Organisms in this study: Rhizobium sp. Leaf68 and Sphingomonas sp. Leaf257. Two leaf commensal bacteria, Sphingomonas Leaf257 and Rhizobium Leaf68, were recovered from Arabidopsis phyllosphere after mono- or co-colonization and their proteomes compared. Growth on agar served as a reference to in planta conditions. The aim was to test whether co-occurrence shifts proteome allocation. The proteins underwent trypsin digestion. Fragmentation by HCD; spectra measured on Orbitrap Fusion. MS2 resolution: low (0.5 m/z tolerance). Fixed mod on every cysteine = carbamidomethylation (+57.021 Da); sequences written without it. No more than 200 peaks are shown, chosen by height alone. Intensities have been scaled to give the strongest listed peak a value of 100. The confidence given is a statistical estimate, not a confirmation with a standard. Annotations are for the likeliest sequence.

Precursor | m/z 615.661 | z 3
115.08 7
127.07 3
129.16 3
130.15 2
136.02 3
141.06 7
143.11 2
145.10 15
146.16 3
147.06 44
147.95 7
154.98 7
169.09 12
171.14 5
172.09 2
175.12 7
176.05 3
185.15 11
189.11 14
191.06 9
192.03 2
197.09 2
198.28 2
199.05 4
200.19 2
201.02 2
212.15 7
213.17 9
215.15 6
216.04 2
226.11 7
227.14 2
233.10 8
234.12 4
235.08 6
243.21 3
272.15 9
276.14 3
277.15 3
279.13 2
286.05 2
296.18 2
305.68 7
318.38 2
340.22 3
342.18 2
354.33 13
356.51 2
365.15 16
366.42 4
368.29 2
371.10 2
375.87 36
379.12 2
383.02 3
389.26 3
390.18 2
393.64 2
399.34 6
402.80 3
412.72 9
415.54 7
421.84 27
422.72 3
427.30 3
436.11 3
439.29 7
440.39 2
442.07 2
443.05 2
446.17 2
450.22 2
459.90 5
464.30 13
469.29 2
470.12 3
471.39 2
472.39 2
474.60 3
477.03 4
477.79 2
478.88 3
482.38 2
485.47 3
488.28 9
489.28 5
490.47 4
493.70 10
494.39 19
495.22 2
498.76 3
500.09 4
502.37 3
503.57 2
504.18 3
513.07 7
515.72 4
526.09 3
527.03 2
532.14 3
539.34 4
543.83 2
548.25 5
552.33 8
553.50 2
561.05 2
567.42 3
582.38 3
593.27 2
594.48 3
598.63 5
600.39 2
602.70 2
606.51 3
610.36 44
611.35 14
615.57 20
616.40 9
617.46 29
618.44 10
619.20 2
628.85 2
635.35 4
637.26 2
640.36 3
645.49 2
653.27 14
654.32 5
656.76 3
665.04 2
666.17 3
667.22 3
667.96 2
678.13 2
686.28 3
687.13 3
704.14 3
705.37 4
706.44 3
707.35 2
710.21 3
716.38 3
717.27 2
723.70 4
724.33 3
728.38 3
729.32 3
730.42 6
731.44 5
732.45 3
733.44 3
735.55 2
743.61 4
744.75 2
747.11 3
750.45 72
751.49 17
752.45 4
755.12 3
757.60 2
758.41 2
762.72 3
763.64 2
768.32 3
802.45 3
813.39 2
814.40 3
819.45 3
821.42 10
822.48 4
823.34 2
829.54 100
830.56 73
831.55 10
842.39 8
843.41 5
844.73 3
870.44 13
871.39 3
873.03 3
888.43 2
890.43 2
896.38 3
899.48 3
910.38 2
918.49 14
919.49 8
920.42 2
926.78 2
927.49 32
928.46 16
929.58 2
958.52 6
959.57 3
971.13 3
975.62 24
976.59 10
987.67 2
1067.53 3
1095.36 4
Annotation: none made
Potential peptides: not identified